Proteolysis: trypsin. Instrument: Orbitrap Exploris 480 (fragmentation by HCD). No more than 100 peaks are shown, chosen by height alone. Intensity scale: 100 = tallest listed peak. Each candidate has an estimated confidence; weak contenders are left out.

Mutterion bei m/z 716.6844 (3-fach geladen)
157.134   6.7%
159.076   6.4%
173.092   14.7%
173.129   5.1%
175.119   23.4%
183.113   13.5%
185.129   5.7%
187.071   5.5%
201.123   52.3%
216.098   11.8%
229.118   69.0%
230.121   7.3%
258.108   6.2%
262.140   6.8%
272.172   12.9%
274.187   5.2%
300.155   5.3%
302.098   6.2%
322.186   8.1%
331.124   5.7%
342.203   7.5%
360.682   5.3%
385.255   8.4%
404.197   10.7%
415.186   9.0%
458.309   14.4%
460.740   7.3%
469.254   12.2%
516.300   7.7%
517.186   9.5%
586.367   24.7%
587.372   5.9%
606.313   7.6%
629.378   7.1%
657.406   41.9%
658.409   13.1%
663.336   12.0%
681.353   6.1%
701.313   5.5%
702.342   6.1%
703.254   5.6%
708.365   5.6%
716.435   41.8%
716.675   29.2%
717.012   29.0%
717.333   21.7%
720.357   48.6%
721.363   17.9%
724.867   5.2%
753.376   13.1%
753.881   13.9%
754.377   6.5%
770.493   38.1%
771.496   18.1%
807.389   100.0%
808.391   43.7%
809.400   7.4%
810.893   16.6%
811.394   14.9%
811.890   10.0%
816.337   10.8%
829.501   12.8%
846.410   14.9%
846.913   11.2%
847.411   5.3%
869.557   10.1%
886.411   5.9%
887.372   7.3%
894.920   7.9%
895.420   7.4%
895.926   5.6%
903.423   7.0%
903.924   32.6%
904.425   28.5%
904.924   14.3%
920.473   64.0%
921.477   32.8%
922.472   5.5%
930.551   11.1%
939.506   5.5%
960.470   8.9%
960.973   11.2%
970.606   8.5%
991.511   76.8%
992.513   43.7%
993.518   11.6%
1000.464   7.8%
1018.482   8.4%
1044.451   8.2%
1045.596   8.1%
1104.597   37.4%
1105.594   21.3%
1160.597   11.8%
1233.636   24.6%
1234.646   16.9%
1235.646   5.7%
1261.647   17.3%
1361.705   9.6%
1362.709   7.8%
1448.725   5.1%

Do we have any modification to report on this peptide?
Reportable modification: yes; deamidation on N4.

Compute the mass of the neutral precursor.
M = (m/z − 1.00728) × 3 = 2147.031 Da.

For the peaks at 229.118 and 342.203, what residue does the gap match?
Observed 113.085, residue mass 113.084, matched to leucine or isoleucine (L/I).

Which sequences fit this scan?
IDIN[Deamidated]ADGSQELALSGGHFFR, probability 99%

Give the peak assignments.
157.134: internal LA-CO | 159.076: internal N[Deamidated]A-CO | 175.119: y(1) | 185.129: internal LA | 187.071: internal N[Deamidated]A | 201.123: a(2) | 216.098: internal SQ | 229.118: b(2) | 230.121: b(2) isotope | 258.108: internal QE | 300.155: internal IN[Deamidated]A | 302.098: internal N[Deamidated]AD | 322.186: y(2) | 331.124: internal ADGS | 342.203: b(3) | 360.682: y(6)++ | 404.197: y(7)++ | 460.740: y(8)++ | 469.254: y(3) | 606.313: y(4) | 663.336: y(5) | 681.353: y(12)++ | 720.357: y(6) | 721.363: y(6) isotope | 724.867: y(13)++ | 753.376: y(14)++ | 753.881: y(14)++ isotope | 754.377: y(14)++ 2nd isotope | 807.389: y(7) | 808.391: y(7) isotope | 809.400: y(7) 2nd isotope | 810.893: y(15)++ | 811.394: y(15)++ isotope | 811.890: y(15)++ 2nd isotope | 846.410: y(16)++ | 846.913: y(16)++ isotope | 847.411: y(16)++ 2nd isotope | 894.920: y(17)-H2O++ | 895.420: y(17)-H2O++ isotope | 895.926: y(17)-H2O++ 2nd isotope | 903.924: y(17)++ | 904.425: y(17)++ isotope | 904.924: y(17)++ 2nd isotope | 920.473: y(8) | 921.477: y(8) isotope | 922.472: y(8) 2nd isotope | 960.470: y(18)++ | 960.973: y(18)++ isotope | 991.511: y(9) | 992.513: y(9) isotope | 993.518: y(9) 2nd isotope | 1044.451: b(10) | 1104.597: y(10) | 1105.594: y(10) isotope | 1233.636: y(11) | 1234.646: y(11) isotope | 1235.646: y(11) 2nd isotope | 1361.705: y(12) | 1362.709: y(12) isotope | 1448.725: y(13)

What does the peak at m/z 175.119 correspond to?
m/z 175.119 corresponds to y(1), i.e. the last residue (R), charge 1+.

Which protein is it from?
MSP domain-containing protein (Pden_0028, A1AY01), residues 109 to 128.

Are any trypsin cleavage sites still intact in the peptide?
The peptide contains none.